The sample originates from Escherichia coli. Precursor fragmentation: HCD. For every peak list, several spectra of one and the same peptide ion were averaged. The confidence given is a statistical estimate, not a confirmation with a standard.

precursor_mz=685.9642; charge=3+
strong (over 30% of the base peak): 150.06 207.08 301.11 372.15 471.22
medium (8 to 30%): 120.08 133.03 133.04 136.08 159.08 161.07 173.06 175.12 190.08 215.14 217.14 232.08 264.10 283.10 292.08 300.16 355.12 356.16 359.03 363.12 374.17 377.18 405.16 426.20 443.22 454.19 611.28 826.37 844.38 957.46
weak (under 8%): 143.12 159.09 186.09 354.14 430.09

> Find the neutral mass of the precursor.
2054.871 Da, which is the difference m/z − 1.00728 multiplied by 3.

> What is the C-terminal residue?
M, methionine.

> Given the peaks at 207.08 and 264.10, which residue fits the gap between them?
Spacing 57.02 -> glycine (G), residue mass 57.02.

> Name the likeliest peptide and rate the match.
#1 N[Deamidated]GQAVGTNTIGSSEAC[Carbamidomethyl]MLGGM, probability 99%

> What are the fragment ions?
150.06 (y1) | 372.15 (b4) | 207.08 (y2) | 301.11 (b3) | 471.22 (b5) | 264.10 (y3) | 826.37 (b9-H2O) | 844.38 (b9) | 159.08 (int GT) | 283.10 (b3-H2O) | 133.04 (imm. C(cam)) | 443.22 (a5) | 173.06 (b2) | 374.17 (int GTNT) | 377.18 (y4) | 232.08 (int AC[Carbamidomethyl]) | 611.28 (b7-H2O) | 454.19 (b5-NH3) | 405.16 (int C[Carbamidomethyl]ML) | 363.12 (int AC[Carbamidomethyl]M) | 355.12 (b4-NH3) | 292.08 (int C[Carbamidomethyl]M) | 957.46 (b10) | 215.14 (int TI) | 186.09 (int GQ) | 354.14 (b4-H2O)

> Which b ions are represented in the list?
b2, b3, b4, b5, b9 and b10.

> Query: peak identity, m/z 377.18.
m/z 377.18 is labelled y4, which refers to the last 4 residues (LGGM), charge 1+.

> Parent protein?
Glutamate decarboxylase alpha (gadA, P69908), residues 115 to 135; it is shared, with other genes numbering 1.